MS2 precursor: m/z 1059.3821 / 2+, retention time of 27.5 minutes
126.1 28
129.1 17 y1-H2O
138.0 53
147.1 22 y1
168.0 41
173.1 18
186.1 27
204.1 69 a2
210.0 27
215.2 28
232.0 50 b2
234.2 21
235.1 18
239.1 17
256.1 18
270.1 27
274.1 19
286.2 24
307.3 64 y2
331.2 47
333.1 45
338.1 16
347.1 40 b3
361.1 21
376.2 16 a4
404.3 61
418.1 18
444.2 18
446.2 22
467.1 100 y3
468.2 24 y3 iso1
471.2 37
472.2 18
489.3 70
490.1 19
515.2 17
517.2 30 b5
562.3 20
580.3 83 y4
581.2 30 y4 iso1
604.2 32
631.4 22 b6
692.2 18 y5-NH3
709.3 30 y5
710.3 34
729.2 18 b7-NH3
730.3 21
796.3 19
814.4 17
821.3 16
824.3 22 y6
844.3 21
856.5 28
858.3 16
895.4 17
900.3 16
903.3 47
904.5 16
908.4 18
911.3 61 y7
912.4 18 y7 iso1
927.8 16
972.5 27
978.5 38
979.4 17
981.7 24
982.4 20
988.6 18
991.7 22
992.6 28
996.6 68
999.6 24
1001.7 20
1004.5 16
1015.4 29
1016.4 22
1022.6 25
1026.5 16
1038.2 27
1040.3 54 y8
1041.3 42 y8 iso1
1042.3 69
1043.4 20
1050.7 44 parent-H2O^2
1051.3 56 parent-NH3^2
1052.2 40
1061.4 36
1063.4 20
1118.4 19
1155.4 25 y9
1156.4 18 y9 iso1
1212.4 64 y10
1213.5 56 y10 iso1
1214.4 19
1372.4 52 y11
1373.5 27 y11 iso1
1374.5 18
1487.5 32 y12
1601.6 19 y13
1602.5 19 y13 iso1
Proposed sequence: AC(cam)DGINDC(cam)GDQ(deam)SDELC(cam)C(cam)K 0.98
PTMs: carbamidomethylation on C2, carbamidomethylation on C8, deamidation on Q11, carbamidomethylation on C16 and carbamidomethylation on C17; Elemental formula: C78H124N24O37S4; Mass error: +2.6 ppm; Matched intensity: 41%; Bonds covered: 15 of 17; Source protein: Complement factor I (CFI, P05156); Position in protein: 240-257; Species: Homo sapiens; Observed mass: 2116.750 Da; Residues whose order the peaks leave open: A1-C2, G4-I5

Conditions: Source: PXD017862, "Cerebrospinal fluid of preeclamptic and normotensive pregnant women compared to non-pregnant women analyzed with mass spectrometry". This sample is of Homo sapiens origin. Protease for the digest: trypsin. Acquisition details: instrument Orbitrap Fusion Lumos, fragmentation HCD. Low-resolution MS/MS; allow 0.5 m/z on fragment masses.